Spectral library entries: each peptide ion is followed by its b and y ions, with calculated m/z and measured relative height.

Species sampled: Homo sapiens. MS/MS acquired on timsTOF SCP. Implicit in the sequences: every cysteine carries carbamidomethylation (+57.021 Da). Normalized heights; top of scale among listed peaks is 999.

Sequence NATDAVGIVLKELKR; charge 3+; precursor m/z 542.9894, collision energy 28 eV
    337.221 / 799 = y5^2
    443.298 / 599 = y7^2
    473.199 / 78 = b5
    528.350 / 582 = y9^2
    545.341 / 487 = y4
    577.885 / 78 = y10^2
    613.403 / 999 = y11^2
    670.917 / 408 = y12^2
    673.436 / 400 = y5
    721.440 / 217 = y13^2
    756.959 / 660 = y14^2
    786.520 / 617 = y6
    885.588 / 209 = y7

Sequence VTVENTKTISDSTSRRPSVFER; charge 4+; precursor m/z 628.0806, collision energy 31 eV
    429.234 / 860 = b4
    537.295 / 367 = b10^2
    550.298 / 999 = y4
    637.330 / 645 = y5
    661.352 / 797 = y11^2
    718.866 / 619 = y12^2
    732.365 / 759 = b14^2
    734.383 / 632 = y6
    869.448 / 278 = y15^2
    984.019 / 696 = y17^2

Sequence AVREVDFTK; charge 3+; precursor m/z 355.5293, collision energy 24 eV
    248.160 / 840 = y2
    327.214 / 824 = b3
    395.229 / 999 = y3
    456.257 / 856 = b4
    510.256 / 824 = y4
    670.352 / 444 = b6
    738.367 / 824 = y6

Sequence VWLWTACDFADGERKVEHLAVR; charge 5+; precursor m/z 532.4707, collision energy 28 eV
    274.187 / 196 = y2
    286.155 / 772 = b2
    298.187 / 412 = y5^2
    345.224 / 809 = y3
    362.709 / 529 = y6^2
    399.239 / 650 = b3
    458.309 / 460 = y4
    476.290 / 328 = y8^2
    554.341 / 254 = y9^2
    585.318 / 143 = b4
    595.367 / 962 = y5
    618.862 / 206 = y10^2
    647.373 / 999 = y11^2
    686.366 / 48 = b5
    704.886 / 602 = y12^2
    724.410 / 180 = y6
    740.405 / 639 = y13^2
    757.403 / 174 = b6
    813.939 / 639 = y14^2
    823.478 / 322 = y7
    871.453 / 465 = y15^2
    951.468 / 164 = y16^2
    951.573 / 106 = y8
    986.987 / 365 = y17^2

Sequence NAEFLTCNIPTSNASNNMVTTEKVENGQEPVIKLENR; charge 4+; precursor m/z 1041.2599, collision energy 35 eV
    289.162 / 771 = y2
    315.130 / 856 = b3
    462.198 / 928 = b4
    575.282 / 999 = b5
    659.383 / 414 = y5
    676.330 / 628 = b6
    772.468 / 699 = y6
    836.361 / 557 = b7
    968.589 / 928 = y8
    1063.488 / 528 = b9

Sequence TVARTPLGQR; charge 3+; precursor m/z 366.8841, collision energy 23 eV
    360.199 / 350 = y3
    428.262 / 325 = b4
    449.764 / 999 = y8^2
    473.283 / 306 = y4
    499.299 / 450 = y9^2
    529.309 / 212 = b5
    570.336 / 387 = y5
    671.383 / 194 = y6

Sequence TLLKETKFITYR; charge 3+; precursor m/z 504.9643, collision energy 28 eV
    215.139 / 338 = b2
    338.182 / 500 = y2
    414.242 / 423 = y6^2
    439.230 / 999 = y3
    456.318 / 154 = b4
    481.289 / 353 = b8^2
    552.314 / 342 = y4
    585.361 / 311 = b5
    593.335 / 192 = y9^2
    649.877 / 311 = y10^2
    686.408 / 223 = b6
    699.382 / 254 = y5
    706.419 / 211 = y11^2
    814.503 / 188 = b7
    827.477 / 192 = y6
    928.525 / 177 = y7
    961.572 / 138 = b8
    1057.568 / 238 = y8

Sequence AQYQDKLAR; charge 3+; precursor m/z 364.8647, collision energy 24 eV
    246.156 / 452 = y2
    359.240 / 999 = y3
    447.246 / 356 = y7^2
    487.335 / 539 = y4
    602.362 / 825 = y5
    730.421 / 999 = y6
    893.484 / 452 = y7

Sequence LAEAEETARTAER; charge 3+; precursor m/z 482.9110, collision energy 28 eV
    304.162 / 532 = y2
    316.677 / 344 = y5^2
    375.199 / 508 = y3
    402.720 / 745 = y7^2
    476.246 / 287 = y4
    531.762 / 385 = y9^2
    567.281 / 753 = y10^2
    572.286 / 401 = b11^2
    631.802 / 647 = y11^2
    636.807 / 434 = b12^2
    667.321 / 999 = y12^2
    933.475 / 237 = y8

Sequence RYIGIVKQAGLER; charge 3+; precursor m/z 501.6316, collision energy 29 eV
    245.642 / 52 = b4^2
    304.162 / 151 = y2
    320.172 / 127 = b2
    337.185 / 77 = y6^2
    401.233 / 168 = y7^2
    415.766 / 43 = b7^2
    417.246 / 62 = y3
    433.256 / 108 = b3
    450.767 / 30 = y8^2
    474.267 / 769 = y4
    479.795 / 117 = b8^2
    490.277 / 699 = b4
    507.309 / 24 = y9^2
    515.314 / 132 = b9^2
    535.819 / 42 = y10^2
    543.825 / 38 = b10^2
    545.304 / 999 = y5
    592.362 / 41 = y11^2
    603.361 / 876 = b5
    664.888 / 33 = b12^2
    673.363 / 836 = y6
    673.893 / 38 = y12^2
    702.430 / 135 = b6
    801.458 / 403 = y7
    830.525 / 189 = b7
    900.526 / 131 = y8
    958.583 / 31 = b8
    1013.610 / 26 = y9
    1070.632 / 13 = y10
    1183.716 / 16 = y11

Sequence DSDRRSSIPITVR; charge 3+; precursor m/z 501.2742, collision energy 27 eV
    274.187 / 406 = y2
    293.190 / 614 = y5^2
    359.167 / 999 = b6^2
    375.235 / 448 = y3
    402.683 / 759 = b7^2
    459.225 / 583 = b8^2
    488.319 / 572 = y4
    507.752 / 427 = b9^2
    514.814 / 968 = y9^2
    564.294 / 770 = b10^2
    585.372 / 770 = y5
    614.818 / 833 = b11^2
    693.894 / 635 = y12^2
    698.456 / 520 = y6
    717.327 / 458 = b6
    785.488 / 198 = y7
    804.359 / 406 = b7
    872.520 / 406 = y8

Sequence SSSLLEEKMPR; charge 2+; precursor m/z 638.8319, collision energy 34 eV
    262.103 / 134 = b3
    272.172 / 999 = y2
    375.187 / 487 = b4
    403.212 / 682 = y3
    488.271 / 719 = b5
    531.307 / 634 = y4
    617.314 / 804 = b6
    660.350 / 609 = y5
    789.392 / 767 = y6
    902.476 / 585 = y7